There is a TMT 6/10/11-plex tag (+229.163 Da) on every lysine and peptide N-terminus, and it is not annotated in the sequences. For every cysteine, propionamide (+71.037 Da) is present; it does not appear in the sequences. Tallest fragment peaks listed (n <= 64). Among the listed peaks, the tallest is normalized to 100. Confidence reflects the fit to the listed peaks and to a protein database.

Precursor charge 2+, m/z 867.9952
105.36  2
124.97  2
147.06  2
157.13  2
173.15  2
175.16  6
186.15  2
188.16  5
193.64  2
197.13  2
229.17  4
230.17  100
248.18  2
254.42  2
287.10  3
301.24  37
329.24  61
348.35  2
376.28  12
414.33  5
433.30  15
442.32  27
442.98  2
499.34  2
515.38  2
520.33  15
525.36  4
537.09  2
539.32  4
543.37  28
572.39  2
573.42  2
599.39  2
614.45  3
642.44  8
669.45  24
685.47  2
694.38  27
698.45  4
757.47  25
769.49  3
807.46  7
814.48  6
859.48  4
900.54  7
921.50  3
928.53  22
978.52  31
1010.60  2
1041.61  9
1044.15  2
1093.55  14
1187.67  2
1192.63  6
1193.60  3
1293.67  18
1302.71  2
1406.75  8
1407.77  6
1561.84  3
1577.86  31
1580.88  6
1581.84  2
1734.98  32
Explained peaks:
ion	m/z
y1	376.28
y2	433.30
y3	520.33
y4	694.38
y5	807.46
y6	921.50
y7	978.52
y8	1093.55
y9	1192.63
y10	1293.67
y11	1406.75
b1	329.24
b2	442.32
b3	543.37
b4	642.44
b5	757.47
b6	814.48
b7	928.53
b8	1041.61
b10	1302.71
b3-H2O	525.36
a1	301.24
a2	414.33
a3	515.38
a4	614.45
a7	900.54
prec-NH3^2	859.48
prec	1734.98
int. DGN	287.10
cleaved tag	230.17
Candidate: VITVDGNICSGK
How sure: 0.99
Formula: C69[13C]8H133N17[15N]2O23S
Error: +0.4 ppm
Explained intensity: 79%
Cleavages seen: 11 of 11
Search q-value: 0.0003
Source protein: NADH dehydrogenase [ubiquinone] 1 alpha subcomplex subunit 10, mitochondrial (Ndufa10, Q99LC3)
Location: 59-70
Measured neutral mass: 1733.976 Da

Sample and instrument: The sample was taken from Mus musculus. Experimental condition: material: brain myelin; mixed conditions: wild type and FA2H knockout at 6, 13 and 17 months. Protease: trypsin. Spectra from LTQ Orbitrap Velos. Processing: isotope clusters collapsed and converted to charge 1; other peaks left as measured.